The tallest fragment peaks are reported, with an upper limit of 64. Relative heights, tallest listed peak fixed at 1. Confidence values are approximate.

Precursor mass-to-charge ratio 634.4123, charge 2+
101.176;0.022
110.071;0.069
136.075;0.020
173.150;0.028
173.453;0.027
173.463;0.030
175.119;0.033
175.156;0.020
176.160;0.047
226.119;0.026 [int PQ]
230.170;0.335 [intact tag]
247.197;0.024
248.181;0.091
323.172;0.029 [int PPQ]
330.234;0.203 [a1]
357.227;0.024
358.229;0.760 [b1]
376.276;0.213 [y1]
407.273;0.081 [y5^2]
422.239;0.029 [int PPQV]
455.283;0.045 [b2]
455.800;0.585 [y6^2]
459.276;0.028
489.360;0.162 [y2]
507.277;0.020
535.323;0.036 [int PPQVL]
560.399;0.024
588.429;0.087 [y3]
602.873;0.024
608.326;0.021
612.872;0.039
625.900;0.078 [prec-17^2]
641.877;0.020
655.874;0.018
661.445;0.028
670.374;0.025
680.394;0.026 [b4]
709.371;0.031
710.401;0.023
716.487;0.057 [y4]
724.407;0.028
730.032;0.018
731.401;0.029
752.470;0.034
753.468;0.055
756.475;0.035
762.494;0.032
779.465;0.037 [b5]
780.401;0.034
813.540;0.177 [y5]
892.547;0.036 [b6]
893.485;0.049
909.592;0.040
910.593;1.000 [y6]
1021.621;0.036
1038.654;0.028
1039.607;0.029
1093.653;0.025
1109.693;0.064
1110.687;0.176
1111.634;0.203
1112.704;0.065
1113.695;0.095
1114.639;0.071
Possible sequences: {"[+229.1629]-QPPQVLK[+229.1629]": 0.99}
Formula: C53[13C]8H104N12[15N]2O14; Calculated mass: 1266.8066 Da; Precursor error: +2.8 ppm; Matched intensity: 68%; Backbone bonds with an ion: 6 of 6; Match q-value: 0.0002; Order taken from the database: none
Apparently also in the isolation window: [+229.1629]-GGYTTALK[+229.1629], 2+, precursor 634.89. Ions: 507.277 b3; 560.399 y3; 608.326 b4; 661.445 y4; 709.371 b5; 762.494 y5

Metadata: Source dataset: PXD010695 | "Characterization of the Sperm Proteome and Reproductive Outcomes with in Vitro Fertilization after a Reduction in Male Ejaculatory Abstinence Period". The biological source of the sample is Homo sapiens. Experimental condition: material: sperm from semen; clinical group: normal. The digestion used trypsin. Instrument used: Orbitrap Fusion. Fragmentation used: HCD.